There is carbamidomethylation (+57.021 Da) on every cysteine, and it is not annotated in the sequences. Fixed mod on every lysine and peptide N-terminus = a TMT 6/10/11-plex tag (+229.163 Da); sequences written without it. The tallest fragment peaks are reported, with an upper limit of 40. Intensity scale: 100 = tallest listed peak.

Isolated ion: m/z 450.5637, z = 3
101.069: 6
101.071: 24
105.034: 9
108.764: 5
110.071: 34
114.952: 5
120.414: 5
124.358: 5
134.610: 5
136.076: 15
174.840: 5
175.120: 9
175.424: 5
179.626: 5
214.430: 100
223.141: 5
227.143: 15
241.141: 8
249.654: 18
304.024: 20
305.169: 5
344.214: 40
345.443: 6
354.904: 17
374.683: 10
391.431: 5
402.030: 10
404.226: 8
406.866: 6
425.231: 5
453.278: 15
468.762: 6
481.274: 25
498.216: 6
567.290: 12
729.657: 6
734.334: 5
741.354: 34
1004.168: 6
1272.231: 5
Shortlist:
* NHQSSYQTR - 0.99
Monoisotopic mass: 1348.6687 Da | Error: +0.4 ppm | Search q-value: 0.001 | Organism: Homo sapiens | Order taken from the database: Q7-T8
Ion assignments: 101.071 Q immonium, 110.071 H immonium, 136.076 Y immonium, 175.120 y1+, 241.141 b2++, 305.169 b3++, 344.214 b1+, 404.226 y3+, 453.278 a2+, 481.274 b2+, 567.290 y4+, 741.354 y6+

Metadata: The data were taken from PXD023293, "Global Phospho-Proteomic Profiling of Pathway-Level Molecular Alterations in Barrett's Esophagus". Taxon: Homo sapiens. Recorded for this sample: material: esophageal biopsy; multiplexed: Barrett's esophagus, paired adjacent normal and non-Barrett's control biopsies. Digested with trypsin. MS instrument: Q Exactive HF-X. Multiply charged fragments may be listed at their singly charged m/z, since the data were charge-deconvoluted.